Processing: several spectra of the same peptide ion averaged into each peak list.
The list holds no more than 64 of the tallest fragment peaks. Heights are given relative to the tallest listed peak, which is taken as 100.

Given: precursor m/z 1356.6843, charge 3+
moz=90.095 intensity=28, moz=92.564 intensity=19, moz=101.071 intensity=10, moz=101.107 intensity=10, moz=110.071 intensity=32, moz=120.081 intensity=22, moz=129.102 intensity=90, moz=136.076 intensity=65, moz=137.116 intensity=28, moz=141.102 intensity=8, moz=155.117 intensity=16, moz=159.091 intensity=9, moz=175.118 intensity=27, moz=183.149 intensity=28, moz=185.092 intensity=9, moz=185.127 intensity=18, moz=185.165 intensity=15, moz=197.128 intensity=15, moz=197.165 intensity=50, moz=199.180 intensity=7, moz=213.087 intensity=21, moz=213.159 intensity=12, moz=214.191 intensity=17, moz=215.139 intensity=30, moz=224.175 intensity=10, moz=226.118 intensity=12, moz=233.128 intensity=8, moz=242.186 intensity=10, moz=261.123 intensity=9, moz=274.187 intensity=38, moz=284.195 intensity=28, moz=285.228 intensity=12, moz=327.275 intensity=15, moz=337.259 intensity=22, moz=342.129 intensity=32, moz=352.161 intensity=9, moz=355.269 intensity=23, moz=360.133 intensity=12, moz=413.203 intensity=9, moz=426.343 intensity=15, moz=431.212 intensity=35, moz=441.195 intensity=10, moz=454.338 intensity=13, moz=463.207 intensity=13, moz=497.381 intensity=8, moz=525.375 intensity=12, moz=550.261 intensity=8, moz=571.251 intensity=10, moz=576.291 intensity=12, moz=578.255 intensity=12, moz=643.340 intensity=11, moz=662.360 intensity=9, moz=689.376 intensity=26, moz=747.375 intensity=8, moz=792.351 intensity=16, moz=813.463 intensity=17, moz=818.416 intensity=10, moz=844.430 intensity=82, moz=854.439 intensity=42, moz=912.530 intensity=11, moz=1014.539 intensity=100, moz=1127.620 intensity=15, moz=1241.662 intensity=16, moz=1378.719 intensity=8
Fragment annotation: 175.118 y1, 463.207 y3, 576.291 y4, 689.376 y5, 818.416 y6, 1014.539 y8, 1127.620 y9, 1241.662 y10, 1378.719 y11, 747.375 y12++, 242.186 b2, 355.269 b3, 454.338 b4, 525.375 b5, 813.463 b9, 912.530 b10, 224.175 b2-H2O, 337.259 b3-H2O, 101.107 a1, 214.191 a2, 327.275 a3, 426.343 a4, 497.381 a5, 284.195 IVA internal, 101.071 Imm-Q, 110.071 Imm-H
Candidate peptides:
  KIIVACGGAVATSTMAAEEIKELC(+57.02)QN(+0.98)HNIPVELIQC(+57.02)R: 0.90
Modifications: carbamidomethylation on C24, deamidation on N26 and carbamidomethylation on C36 | Formula: C172H291N49O56S4 | Intensity explained: 36% | Bonds covered: 16 of 36 | Order not fixed by the main ion series: K1-I2, C6-A9, A11-Q25, P30-V31, Q35-C36

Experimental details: Organism(s): Escherichia coli. The method of fragmentation was HCD.